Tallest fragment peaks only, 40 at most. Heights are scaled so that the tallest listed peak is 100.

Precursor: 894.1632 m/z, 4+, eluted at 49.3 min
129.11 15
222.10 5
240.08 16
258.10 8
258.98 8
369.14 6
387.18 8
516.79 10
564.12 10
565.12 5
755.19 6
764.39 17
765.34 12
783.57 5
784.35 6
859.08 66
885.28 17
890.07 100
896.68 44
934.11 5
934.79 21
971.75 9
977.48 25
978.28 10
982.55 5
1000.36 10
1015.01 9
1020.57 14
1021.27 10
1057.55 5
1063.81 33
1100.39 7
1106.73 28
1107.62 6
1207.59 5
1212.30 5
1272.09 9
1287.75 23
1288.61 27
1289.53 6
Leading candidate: EKEEEELLPESERPEMLSEQEHMSISGSSAR (confidence 0.90)
Modified residues: none
Chemical formula: C146H237N41O59S2
Calculated monoisotopic mass: 3572.6247 Da
Bond coverage: 10 of 30
Order not fixed by the main ion series: E1-K2, P9-E10, S11-E21, H22-M23, S24-I25, S26-R31
Identified fragments: 240.08: b2-H2O | 258.10: b2 | 369.14: b3-H2O | 387.18: b3 | 516.79: y10(2+) | 564.12: y6 | 764.39: y8 | 783.57: y21(3+) | 859.08: y23(3+) | 896.68: y24(3+) | 934.11: y25(3+) | 977.48: y26(3+) | 982.55: b8-H2O | 1000.36: b8 | 1287.75: y23(2+)

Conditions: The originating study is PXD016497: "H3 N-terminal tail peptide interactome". The sample was sourced from Xenopus laevis. Protein digestion was performed with trypsin. Fragmentation by HCD; spectra measured on Orbitrap Fusion. Low-resolution MS/MS; allow 0.5 m/z on fragment masses.